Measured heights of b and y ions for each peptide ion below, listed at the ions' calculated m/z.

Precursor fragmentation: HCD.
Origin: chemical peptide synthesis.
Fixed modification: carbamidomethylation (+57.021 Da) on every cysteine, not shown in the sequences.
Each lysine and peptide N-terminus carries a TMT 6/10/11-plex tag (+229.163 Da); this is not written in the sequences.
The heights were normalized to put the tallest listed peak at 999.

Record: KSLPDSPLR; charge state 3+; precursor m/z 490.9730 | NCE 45
175.119	789	y1
288.203	30	y2
294.218	140	b1²⁺
337.734	350	b2²⁺
385.256	130	y3
394.276	370	b3²⁺
442.802	10	b4²⁺
472.288	999	y4
500.316	989	b5²⁺
543.832	190	b6²⁺
587.315	70	y5
587.428	70	b1
648.900	10	b8²⁺
674.460	60	b2
684.367	210	y6
787.544	50	b3
797.452	40	y7
884.484	90	y8
999.624	40	b5
1086.656	10	b6

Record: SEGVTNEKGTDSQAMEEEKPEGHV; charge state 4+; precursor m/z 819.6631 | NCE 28
255.145	10	y2
312.167	10	y3
448.264	20	y6²⁺
538.262	60	y5
703.382	10	b5
788.915	30	b11²⁺
820.409	999	y18³⁺
896.460	20	b13²⁺
913.463	120	b19³⁺
931.978	20	b14²⁺
988.829	30	b21³⁺
1007.836	30	b22³⁺

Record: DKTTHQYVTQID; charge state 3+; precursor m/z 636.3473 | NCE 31
134.045	83	y1
247.129	297	y2
345.197	48	b1
375.187	71	y3
452.779	36	b4²⁺
476.235	71	y4
521.308	488	b5²⁺
585.338	666	b6²⁺
666.869	999	b7²⁺
716.403	928	b8²⁺
766.927	452	b9²⁺
830.957	773	b10²⁺
1041.609	36	b5

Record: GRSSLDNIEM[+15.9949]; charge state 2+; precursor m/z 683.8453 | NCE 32
166.053	150	y1
295.096	60	y2
365.724	20	b5²⁺
408.180	10	y3
423.238	999	b6²⁺
443.293	20	b2
480.259	480	b7²⁺
522.223	20	y4
536.801	310	b8²⁺
601.322	959	b9²⁺
730.441	20	b5
845.468	120	b6
959.511	140	b7
1072.595	70	b8
1201.637	80	b9